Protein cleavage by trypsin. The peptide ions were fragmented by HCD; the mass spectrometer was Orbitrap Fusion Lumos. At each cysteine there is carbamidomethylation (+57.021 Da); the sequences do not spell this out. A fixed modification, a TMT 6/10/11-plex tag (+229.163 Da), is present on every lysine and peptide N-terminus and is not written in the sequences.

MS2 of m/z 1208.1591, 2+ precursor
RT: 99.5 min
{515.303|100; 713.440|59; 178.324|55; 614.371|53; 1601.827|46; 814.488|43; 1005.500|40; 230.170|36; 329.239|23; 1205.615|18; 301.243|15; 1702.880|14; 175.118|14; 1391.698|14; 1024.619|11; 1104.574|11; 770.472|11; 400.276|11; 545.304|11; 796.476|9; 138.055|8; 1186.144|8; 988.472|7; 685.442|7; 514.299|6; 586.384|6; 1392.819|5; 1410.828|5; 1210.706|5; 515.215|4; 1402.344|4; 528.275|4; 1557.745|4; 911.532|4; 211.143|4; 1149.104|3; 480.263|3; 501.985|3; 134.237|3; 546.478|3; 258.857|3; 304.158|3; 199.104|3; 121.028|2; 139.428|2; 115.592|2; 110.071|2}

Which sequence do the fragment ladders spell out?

With m/z 1208.1591 and charge 2+, the precursor has a neutral mass of 2414.304 Da.

Series: y; read from: C-terminus; start: water plus a proton (19.018):
y1 175.118: +156.100 = R
y2 304.158: +129.040 = E
y4 545.304: +241.146 = a gap, perhaps L/I + Q
y 1005.500: +460.196 = an unassigned stretch
y 1104.574: +99.074 = V
y 1205.615: +101.041 = T
y 1391.698: +186.083 = W
y 1601.827: +210.129 = a gap, perhaps L/I + P
y 1702.880: +101.053 = T
Taking the last y ion from MH+ leaves 712.43 = an unassigned stretch

b ladder (N-terminus first), start = proton (1.007):
b1 329.239: +328.232 = V with the terminal +229.16
b2 400.276: +71.037 = A
b3 515.303: +115.027 = D
b4 614.371: +99.068 = V
b5 713.440: +99.069 = V
b6 814.488: +101.048 = T
b7 911.532: +97.044 = P
b8 1024.619: +113.087 = L/I
b9 1210.706: +186.087 = W
b11 1410.828: +200.122 = a gap, perhaps L/I + S, or T + V

Reading, N- to C-terminus: VADVVTPLWTV<gap 460.196><gap 241.146>ER (unresolved stretches are given as masses). Leu and Ile weigh the same, so both are written L.

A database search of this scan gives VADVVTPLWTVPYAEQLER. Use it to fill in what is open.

Gap 460.196 -> PYAE (460.196)
Gap 241.146 -> QL (241.143)
Its calculated mass is 2414.305 Da, and the precursor gives 2414.304.

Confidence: very high
Interpreted peaks: 175.12 = y1, 211.14 = int(PL), 230.17 = cleaved tag, 301.24 = a1, 304.16 = y2, 329.24 = b1, 400.28 = b2, 515.30 = b3, 528.28 = y4-NH3, 545.30 = y4, 614.37 = b4, 685.44 = a5, 713.44 = b5, 796.48 = b6-H2O, 814.49 = b6, 911.53 = b7, 988.47 = y8-NH3, 1005.50 = y8, 1024.62 = b8, 1104.57 = y9, 1205.62 = y10, 1210.71 = b9, 1391.70 = y11, 1392.82 = b11-H2O, 1410.83 = b11, 1601.83 = y13, 1702.88 = y14